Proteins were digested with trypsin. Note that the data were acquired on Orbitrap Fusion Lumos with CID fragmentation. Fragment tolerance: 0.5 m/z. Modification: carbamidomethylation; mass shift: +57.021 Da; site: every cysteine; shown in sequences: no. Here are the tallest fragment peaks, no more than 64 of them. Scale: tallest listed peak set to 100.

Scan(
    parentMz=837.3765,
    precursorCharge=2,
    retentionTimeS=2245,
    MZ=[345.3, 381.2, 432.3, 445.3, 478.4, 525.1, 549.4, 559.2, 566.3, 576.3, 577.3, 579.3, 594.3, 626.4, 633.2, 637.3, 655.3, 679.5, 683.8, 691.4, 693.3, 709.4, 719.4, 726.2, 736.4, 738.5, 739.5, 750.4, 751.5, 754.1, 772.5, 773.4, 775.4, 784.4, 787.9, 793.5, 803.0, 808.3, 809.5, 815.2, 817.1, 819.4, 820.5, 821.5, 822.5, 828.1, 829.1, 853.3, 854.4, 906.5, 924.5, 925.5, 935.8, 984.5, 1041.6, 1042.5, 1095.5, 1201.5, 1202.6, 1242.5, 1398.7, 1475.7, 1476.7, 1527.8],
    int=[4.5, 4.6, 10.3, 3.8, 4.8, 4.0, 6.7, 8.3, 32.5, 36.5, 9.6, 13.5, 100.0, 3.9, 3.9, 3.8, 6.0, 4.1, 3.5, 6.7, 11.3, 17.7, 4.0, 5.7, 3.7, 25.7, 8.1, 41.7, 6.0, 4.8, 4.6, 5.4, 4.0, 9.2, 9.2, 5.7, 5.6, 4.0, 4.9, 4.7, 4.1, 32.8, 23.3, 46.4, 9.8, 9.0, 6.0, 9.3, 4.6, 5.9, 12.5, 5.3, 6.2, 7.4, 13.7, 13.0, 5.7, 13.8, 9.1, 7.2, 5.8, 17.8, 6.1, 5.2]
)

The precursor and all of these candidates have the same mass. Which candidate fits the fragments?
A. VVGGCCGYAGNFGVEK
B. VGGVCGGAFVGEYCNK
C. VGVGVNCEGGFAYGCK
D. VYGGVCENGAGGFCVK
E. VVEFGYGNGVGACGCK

A (VVGGCCGYAGNFGVEK). Match counts for b and y ions: 19 for A, 3 for B, 4 for C, 3 for D and 6 for E.

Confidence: 99%
Explained peaks: y4 = 432.3 | y5 = 579.3 | y6 = 693.3 | y7 = 750.4 | y8 = 821.5 | y9 = 984.5 | y10 = 1041.6 | y11 = 1201.5 | y14 = 1475.7 | y14(2+) = 738.5 | y15(2+) = 787.9 | b6 = 633.2 | b8 = 853.3 | b9 = 924.5 | b11 = 1095.5 | b12 = 1242.5 | b14 = 1398.7 | b9-18 = 906.5 | a5 = 445.3 | y7 13C = 751.5 | y8 13C = 822.5 | b8 13C = 854.4 | b9 13C = 925.5 | y11 13C = 1202.6 | y14 13C = 1476.7